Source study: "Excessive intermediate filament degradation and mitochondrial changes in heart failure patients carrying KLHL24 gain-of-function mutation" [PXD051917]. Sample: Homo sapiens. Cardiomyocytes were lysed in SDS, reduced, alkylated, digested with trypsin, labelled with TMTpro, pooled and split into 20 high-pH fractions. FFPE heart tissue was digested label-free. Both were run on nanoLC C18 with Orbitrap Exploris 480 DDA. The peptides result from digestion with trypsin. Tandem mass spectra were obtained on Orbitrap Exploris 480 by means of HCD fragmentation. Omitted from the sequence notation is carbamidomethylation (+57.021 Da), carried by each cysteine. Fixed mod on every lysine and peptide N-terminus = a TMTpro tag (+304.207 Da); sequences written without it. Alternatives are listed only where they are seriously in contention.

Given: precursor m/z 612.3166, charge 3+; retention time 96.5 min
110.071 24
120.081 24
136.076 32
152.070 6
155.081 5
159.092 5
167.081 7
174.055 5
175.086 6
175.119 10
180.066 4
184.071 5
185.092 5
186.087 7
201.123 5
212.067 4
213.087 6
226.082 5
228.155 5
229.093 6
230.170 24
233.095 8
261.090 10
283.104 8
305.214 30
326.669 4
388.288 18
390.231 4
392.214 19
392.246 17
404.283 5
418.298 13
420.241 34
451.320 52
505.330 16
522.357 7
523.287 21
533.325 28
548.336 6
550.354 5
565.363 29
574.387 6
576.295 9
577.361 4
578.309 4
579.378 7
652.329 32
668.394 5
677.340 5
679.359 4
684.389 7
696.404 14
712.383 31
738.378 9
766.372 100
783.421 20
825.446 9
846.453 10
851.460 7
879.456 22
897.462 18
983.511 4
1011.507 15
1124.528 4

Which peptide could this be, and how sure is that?
SMENIMEMNK [99%]

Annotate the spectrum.
b4 = 766.37, y1 = 451.32, b3 = 652.33, whole tag = 305.21, y2 = 565.36, b5 = 879.46, b2 = 523.29, b1 = 392.25, y3 = 696.40, a4 = 738.38, y4 = 825.45, a5 = 851.46, y2-NH3 = 548.34

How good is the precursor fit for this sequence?
The calculated value is m/z 612.3167, and the resulting error is -0.2 ppm.

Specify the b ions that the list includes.
b1, b2, b3, b4 and b5.

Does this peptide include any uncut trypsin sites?
None.